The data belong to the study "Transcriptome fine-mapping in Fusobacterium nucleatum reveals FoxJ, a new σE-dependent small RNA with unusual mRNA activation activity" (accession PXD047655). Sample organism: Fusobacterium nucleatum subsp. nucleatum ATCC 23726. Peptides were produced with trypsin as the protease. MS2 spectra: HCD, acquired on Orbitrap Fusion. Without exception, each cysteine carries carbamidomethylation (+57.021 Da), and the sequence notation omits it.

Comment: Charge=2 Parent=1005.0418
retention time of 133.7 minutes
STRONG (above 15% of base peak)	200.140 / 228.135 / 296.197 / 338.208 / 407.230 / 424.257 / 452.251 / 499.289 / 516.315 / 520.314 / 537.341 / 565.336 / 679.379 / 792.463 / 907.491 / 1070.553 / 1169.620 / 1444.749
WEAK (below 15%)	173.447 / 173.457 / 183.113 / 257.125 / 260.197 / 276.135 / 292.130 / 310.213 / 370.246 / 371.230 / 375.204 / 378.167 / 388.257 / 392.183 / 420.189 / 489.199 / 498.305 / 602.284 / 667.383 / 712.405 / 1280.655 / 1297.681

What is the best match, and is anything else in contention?
#1 (pyro)-QLLNIFQVYDLYQQLK (prob. 0.99)

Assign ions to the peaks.
ion	m/z
LN-28 internal	200.14
LN internal	228.14
QQ internal	257.13
y2	260.20
FQ internal	276.14
YQ internal	292.13
a3	310.21
b3	338.21
y3-18	370.25
y3-17	371.23
NIF internal	375.20
VYD internal	378.17
y3	388.26
YDL internal	392.18
YQQ internal	420.19
a4	424.26
b4	452.25
y4-18	498.31
y4-17	499.29
y4	516.32
a5	537.34
b5	565.34
y5	679.38
b6	712.41
y6	792.46
y7	907.49
y8	1070.55
y9	1169.62
y10-17	1280.66
y10	1297.68
y11	1444.75